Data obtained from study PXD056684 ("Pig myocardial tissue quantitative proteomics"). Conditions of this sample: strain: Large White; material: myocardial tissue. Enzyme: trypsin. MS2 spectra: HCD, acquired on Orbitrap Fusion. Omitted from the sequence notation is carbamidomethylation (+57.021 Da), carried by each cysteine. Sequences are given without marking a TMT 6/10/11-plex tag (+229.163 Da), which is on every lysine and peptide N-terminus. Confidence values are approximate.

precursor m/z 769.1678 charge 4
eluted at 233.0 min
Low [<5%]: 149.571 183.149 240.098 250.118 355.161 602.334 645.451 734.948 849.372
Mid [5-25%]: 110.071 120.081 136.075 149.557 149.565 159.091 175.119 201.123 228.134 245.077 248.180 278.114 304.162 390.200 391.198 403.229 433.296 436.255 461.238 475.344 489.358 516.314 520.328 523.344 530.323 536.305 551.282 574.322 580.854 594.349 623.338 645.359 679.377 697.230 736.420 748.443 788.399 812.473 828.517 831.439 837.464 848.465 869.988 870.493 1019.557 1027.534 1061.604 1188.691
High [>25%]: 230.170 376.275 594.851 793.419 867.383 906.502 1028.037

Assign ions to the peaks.
136.075: immonium Y, 159.091: immonium W, 175.119: y1, 228.134: internal IN, 230.170: cleaved tag, 250.118: internal NY-CO, 278.114: internal NY, 304.162: y2, 390.200: b1, 391.198: internal INY, 403.229: y3, 436.255: internal PPLQ, 461.238: b2, 516.314: y4, 551.282: internal PPLQD, 574.322: b3, 594.851: b6 2+, 645.359: b4, 679.377: y5, 748.443: b9 2+, 793.419: y6, 812.473: b10 2+, 831.439: b5, 869.988: b11 2+, 870.493: b11 2+ 13C, 906.502: y7, 1028.037: b15 2+, 1188.691: b6

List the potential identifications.
  CALAWKPPLQDGGSDIINYIVER	0.99

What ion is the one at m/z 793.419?
The ion y6 gives the peak at m/z 793.419; it corresponds to the last 6 residues (NYIVER), charge 1+.

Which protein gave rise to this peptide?
Titin (A0A480SN35), residues 17429 to 17451 (other genes whose proteins hold it: 19).